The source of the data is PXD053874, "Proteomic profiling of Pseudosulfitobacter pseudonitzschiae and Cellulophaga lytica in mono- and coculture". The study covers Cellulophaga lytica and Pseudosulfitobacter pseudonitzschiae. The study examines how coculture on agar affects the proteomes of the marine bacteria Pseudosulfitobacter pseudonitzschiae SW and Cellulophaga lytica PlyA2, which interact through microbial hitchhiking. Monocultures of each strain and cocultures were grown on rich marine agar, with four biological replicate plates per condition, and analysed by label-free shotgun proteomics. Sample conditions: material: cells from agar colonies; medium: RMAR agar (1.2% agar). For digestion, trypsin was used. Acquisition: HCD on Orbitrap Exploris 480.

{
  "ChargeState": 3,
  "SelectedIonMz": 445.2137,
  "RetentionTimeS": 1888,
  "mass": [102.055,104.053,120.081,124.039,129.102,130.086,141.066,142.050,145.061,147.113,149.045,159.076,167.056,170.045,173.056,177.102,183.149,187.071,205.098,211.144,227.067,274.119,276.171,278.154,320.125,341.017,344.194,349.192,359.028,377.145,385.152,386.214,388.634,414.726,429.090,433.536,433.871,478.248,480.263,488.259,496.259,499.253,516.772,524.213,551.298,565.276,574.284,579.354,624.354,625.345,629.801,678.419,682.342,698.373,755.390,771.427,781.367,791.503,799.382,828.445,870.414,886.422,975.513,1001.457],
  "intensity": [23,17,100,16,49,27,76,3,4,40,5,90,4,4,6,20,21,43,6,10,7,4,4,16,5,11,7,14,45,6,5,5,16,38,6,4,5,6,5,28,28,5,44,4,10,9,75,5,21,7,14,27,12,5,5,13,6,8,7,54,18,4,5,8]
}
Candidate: GEDGFGFKFAMK - 0.99
Formula: C62H88N14O17S
Calculated mass: 1332.6173 Da
Explained intensity: 68%
Backbone bonds with an ion: 10 of 11
Cleavage: one end was not made by the enzyme
Assigned peaks: 120.081 -> Imm-F, 159.076 -> a2, 574.284 -> y10(2+), 828.445 -> y7, 129.102 -> y1-H2O, 516.772 -> y9(2+), 187.071 -> b2, 147.113 -> y1, 414.726 -> y7(2+), 496.259 -> y4, 488.259 -> y8(2+), 130.086 -> y1-NH3, 102.055 -> Imm-E, 624.354 -> y5, 177.102 -> int(GF-CO), 104.053 -> Imm-M, 278.154 -> y2, 349.192 -> y3, 629.801 -> y11-H2O(2+), 771.427 -> y6, 565.276 -> y10-H2O(2+), 478.248 -> y4-H2O, 205.098 -> int(GF), 377.145 -> int(DGFG), 173.056 -> int(DG), 975.513 -> y8, 320.125 -> int(DGF), 480.263 -> int(FGFK), 386.214 -> y6(2+), 276.171 -> int(FK), 145.061 -> int(DG-CO)